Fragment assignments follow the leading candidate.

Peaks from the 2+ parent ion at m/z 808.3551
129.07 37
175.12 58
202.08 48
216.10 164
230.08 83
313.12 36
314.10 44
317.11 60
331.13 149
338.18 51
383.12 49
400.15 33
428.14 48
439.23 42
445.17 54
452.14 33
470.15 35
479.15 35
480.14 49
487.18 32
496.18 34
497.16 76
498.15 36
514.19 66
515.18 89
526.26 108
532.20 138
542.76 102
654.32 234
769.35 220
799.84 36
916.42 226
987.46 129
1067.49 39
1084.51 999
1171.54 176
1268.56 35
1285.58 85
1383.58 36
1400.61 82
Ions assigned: 175.12 y1+; 202.08 int. NS; 216.10 b2+; 230.08 int. ND; 313.12 b3-H2O+; 314.10 b3-NH3+; 317.11 int. DNS; 331.13 b3+; 338.18 y2+; 428.14 b4-NH3+; 439.23 y3+; 445.17 b4+; 514.19 b5-H2O+; 515.18 b5-NH3+; 526.26 y4+; 532.20 b5+; 542.76 y9++; 654.32 y5+; 769.35 y6+; 799.84 precursor-NH3++; 916.42 y7+; 987.46 y8+; 1067.49 y9-NH3+; 1084.51 y9+; 1171.54 y10+; 1268.56 y11-NH3+; 1285.58 y11+; 1383.58 y12-NH3+; 1400.61 y12+
Putative IDs:
1) TNDNSPAFDQSTYR (0.99)
Formula: C67H98N20O27; Calculated mass: 1614.6910 Da; Precursor mass error: +2.9 ppm; Matched intensity: 89%; Protein match: Protocadherin alpha-C2 (PCDHAC2, Q9Y5I4); Organism: Homo sapiens; Measured neutral mass: 1614.696 Da

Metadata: The specimen is from Homo sapiens. The fragments were produced by HCD.